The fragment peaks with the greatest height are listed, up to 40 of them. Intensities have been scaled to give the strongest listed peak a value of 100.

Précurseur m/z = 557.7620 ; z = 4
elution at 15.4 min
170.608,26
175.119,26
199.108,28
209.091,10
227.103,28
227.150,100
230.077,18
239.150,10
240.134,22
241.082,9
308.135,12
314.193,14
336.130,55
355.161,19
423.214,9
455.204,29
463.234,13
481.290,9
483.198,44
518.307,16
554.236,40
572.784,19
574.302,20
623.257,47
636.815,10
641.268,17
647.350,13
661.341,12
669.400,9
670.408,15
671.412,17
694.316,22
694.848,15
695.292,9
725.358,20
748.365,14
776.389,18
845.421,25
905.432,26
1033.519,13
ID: [-17.0265]-QSHFASAEPEQKEEESQRK, near certain
PTMs: cyclisation to pyroglutamate on the N-terminus; Theoretical neutral mass: 2227.0142 Da; Error: +2.1 ppm; Intensity explained: 52%; Neutral mass: 2227.019 Da; Order not fixed by the main ion series: Q1-H3, A7-E8, P9-Q11, S16-K19
What each peak is:
y4: 518.307
y5: 647.350
y6: 776.389
y7: 905.432
y8: 1033.519
y11^3: 463.234
b3: 336.130
b4: 483.198
b5: 554.236
b6: 641.268
y9-NH3^2: 572.784
y10-H2O^2: 636.815
b6-H2O: 623.257
a3: 308.135
a4: 455.204
internal-EP-CO: 199.108
internal-EP-H2O: 209.091
internal-EP: 227.103
internal-PEQ: 355.161

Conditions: Protein cleavage by trypsin. Which fragmentation method? HCD.